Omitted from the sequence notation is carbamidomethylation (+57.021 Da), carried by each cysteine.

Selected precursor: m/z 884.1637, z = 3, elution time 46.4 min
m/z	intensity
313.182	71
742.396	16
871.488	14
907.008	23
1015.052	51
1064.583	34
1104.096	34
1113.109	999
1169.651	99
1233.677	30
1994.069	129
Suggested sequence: IAQIPVSEAYLGRVINALANPIDGR
Est. probability: 90%
Elemental formula: C118H196N34O35
Monoisotopic mass: 2649.4602 Da
Error: +3.4 ppm
Matched intensity: 91%
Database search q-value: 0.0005
From protein: ATP synthase subunit alpha, chloroplastic (atpA, P56757)
Organism: Arabidopsis thaliana
Observed mass: 2649.469 Da
Residues whose order the peaks leave open: I1-A2, S7-E8, Y10-L18, A19-R25
Ion assignments:
313.182  b3
742.396  y7
871.488  y16++
907.008  y17++
1015.052  y19++
1064.583  y20++
1104.096  y21-H2O++
1113.109  y21++
1169.651  y22++
1233.677  y23++

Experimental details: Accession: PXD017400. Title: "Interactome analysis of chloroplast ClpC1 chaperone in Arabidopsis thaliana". Sample origin: Arabidopsis thaliana. The sample: material: rosette leaf, StrepTactin affinity eluate. Proteins were cut into peptides with trypsin. The peptides were measured on Q Exactive.